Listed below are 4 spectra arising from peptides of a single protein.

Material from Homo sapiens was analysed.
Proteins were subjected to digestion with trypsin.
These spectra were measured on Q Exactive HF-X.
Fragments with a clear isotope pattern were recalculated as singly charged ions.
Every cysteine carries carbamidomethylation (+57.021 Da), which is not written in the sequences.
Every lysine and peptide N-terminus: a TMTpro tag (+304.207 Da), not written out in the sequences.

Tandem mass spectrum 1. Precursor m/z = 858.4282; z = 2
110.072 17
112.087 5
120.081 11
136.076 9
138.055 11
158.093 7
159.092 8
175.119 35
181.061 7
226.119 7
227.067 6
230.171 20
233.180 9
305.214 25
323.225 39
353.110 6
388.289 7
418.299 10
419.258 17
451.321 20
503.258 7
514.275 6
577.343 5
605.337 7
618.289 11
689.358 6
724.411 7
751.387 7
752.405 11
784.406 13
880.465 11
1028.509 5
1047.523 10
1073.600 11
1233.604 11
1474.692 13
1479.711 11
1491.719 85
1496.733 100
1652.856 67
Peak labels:
y1 175.12
y4 503.26
y6 689.36
b1 419.26
b2 605.34
b3 752.41
b4 880.47
y1-17 158.09
y9-64 1047.52
y10-64 1233.60
a2 577.34
a3 724.41
imm R-17 112.09
imm F 120.08
imm W 159.09
intact tag 305.21
Sequence: NWFQM[+15.9949]VSAQER
Confidence in the match: 0.99
Close rivals: nothing close

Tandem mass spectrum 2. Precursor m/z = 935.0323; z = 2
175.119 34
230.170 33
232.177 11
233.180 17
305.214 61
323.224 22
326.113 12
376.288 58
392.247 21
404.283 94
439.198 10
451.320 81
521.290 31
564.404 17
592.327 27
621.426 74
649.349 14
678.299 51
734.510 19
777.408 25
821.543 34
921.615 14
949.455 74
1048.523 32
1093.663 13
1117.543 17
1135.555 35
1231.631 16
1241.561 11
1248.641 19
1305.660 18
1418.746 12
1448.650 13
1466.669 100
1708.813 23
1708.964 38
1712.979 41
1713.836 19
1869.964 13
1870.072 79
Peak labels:
y1 451.32
y2 564.40
y3 621.43
y4 734.51
y5 821.54
b1 392.25
b2 521.29
b3 592.33
b4 649.35
b5 777.41
b7 949.46
b8 1048.52
b9 1135.56
b10 1248.64
b11 1305.66
b12 1418.75
b9-18 1117.54
intact tag 305.21
Sequence: SEAGQGDVSIGIK
Confidence in the match: 0.99
Close rivals: nothing close

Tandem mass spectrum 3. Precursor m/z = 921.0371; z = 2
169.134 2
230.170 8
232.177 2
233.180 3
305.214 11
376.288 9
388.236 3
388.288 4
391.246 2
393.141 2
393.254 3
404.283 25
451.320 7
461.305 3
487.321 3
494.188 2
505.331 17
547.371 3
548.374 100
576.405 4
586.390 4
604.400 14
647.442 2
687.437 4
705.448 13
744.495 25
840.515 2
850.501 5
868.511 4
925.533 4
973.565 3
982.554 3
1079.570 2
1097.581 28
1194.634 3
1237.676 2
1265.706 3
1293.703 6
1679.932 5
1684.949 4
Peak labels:
y1 451.32
y2 548.37
y3 647.44
y4 744.50
y7 973.57
y9 1237.68
b1 404.28
b2 505.33
b3 604.40
b4 705.45
b5 868.51
b6 925.53
b7 982.55
b8 1097.58
b9 1194.63
b10 1293.70
b2-18 487.32
b3-18 586.39
b4-18 687.44
b5-18 850.50
b8-18 1079.57
a1 376.29
a3 576.41
a5 840.52
a10 1265.71
int(YGGD) 393.14
intact tag 305.21
Sequence: VTVTYGGDPVPK
Confidence in the match: 0.99
Close rivals: nothing close

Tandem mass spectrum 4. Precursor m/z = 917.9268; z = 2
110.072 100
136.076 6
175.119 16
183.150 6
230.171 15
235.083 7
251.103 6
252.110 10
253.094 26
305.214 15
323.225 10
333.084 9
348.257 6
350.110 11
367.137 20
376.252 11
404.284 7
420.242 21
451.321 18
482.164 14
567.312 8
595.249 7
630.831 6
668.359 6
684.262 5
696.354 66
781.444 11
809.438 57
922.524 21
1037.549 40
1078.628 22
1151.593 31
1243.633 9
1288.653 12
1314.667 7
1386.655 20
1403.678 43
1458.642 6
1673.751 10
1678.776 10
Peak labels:
y5 684.26
b1 420.24
b2 567.31
b3 696.35
b4 809.44
b5 922.52
b6 1037.55
b7 1151.59
b8 1288.65
b9 1403.68
y2-18 251.10
b9-17 1386.66
a3 668.36
a4 781.44
int(NH) 252.11
int(HD) 253.09
int(DNH) 367.14
int(DNHD) 482.16
imm H 110.07
imm Y 136.08
intact tag 305.21
Sequence: DFEIIDNHDYSY
Confidence in the match: 0.99
Close rivals: nothing close

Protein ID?
Filamin-C (FLNC, Q14315).